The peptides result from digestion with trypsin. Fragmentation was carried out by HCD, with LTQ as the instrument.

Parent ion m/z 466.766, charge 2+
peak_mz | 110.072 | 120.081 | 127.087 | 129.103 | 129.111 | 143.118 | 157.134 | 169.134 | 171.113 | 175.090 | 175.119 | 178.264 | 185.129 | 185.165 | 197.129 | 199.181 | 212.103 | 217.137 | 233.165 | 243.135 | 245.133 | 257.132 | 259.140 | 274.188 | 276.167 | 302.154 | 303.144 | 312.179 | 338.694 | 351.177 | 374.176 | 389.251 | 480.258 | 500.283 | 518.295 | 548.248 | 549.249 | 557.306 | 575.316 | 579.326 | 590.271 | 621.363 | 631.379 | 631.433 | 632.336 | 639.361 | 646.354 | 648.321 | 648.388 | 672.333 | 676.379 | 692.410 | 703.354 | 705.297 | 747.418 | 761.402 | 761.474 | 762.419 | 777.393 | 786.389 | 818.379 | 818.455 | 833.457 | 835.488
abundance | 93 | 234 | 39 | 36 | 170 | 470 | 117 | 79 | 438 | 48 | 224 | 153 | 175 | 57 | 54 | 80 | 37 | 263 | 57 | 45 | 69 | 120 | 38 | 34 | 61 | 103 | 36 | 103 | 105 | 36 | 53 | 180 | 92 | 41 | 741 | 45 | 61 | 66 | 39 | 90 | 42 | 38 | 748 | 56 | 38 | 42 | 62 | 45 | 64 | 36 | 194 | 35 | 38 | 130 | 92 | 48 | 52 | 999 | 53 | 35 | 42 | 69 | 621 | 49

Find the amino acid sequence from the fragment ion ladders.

With m/z 466.766 and charge 2+, the precursor has a neutral mass of 931.517 Da.

In the y series, reading runs from the C-terminus and begins at water plus a proton (19.018):
y1 175.119: +156.101 = R
y2 276.167: +101.048 = T
y3 389.251: +113.084 = L/I
y4 518.295: +129.044 = E
y5 631.379: +113.084 = L/I
y6 762.419: +131.040 = M
y7 833.457: +71.038 = A
From the end of the y ladder to the whole peptide (MH+): 99.07 = V

The b series goes from the N-terminus, and its starting value is a proton (1.007):
b2 171.113: +170.106 = possibly A + V, or G + L/I
b3 302.154: +131.041 = M

Match = VAMIEITR, mass (calc.) = 931.516 Da. Telling L from I takes more than these masses.

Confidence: 99%
Assignments: a2 143.118 | b2 171.113 | y1 175.119 | internal-MI-28 217.137 | internal-IE 243.135 | internal-MI 245.133 | y2-17 259.140 | y2 276.167 | b3 302.154 | internal-MIE 374.176 | y3 389.251 | y4-18 500.283 | y4 518.295 | y5 631.379 | b6-18 639.361 | y6 762.419 | y7 833.457